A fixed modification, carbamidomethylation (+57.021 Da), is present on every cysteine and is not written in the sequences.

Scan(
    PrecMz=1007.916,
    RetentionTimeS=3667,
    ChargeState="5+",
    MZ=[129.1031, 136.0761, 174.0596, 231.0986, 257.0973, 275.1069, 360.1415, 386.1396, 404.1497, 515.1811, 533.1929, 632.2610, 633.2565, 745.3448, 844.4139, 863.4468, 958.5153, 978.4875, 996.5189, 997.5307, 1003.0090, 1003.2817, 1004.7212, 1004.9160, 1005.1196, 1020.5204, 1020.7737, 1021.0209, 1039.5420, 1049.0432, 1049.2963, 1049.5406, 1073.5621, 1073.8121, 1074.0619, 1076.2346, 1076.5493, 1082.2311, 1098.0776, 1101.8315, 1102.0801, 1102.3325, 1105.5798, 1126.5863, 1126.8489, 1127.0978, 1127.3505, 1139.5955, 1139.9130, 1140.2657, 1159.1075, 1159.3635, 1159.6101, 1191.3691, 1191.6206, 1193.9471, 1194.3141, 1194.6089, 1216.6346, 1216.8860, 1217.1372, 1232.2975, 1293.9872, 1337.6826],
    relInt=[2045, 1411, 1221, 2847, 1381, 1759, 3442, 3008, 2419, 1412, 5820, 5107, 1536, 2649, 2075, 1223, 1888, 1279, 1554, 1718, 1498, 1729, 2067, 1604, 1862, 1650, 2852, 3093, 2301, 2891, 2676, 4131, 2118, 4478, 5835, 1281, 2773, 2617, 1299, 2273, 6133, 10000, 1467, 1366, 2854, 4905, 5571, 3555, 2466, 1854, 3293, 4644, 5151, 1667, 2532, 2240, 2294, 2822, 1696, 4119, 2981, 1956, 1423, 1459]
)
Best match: (+42.01)-MTEEVIVIAKWDYTAQQDQELDIKKNERLWLLDDSKTWWR [0.90]
Formula: C228H348N58O69S; Matched intensity: 27%; Taxon: Homo sapiens; Measured neutral mass: 5034.544 Da; Residues the ladder does not order: I8-K10, W11-T14, A15-Q17, D18-K24, K25-R28, L29-D33, S35-R40
Fragment assignments: [(136.08, "imm. Y"), (174.06, "b1"), (257.10, "b2-H2O"), (275.11, "b2"), (360.14, "int TEE"), (386.14, "b3-H2O"), (404.15, "b3"), (515.18, "b4-H2O"), (533.19, "b4"), (632.26, "b5"), (745.34, "b6"), (844.41, "b7"), (863.45, "y6"), (978.49, "y7"), (996.52, "y23³⁺"), (1073.56, "y16²⁺"), (1105.58, "y26³⁺"), (1139.60, "b10-NH3"), (1139.91, "b28³⁺"), (1293.99, "y30³⁺")]

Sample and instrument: The sample comes from Homo sapiens. Digestion: trypsin. The data were collected using HCD fragmentation.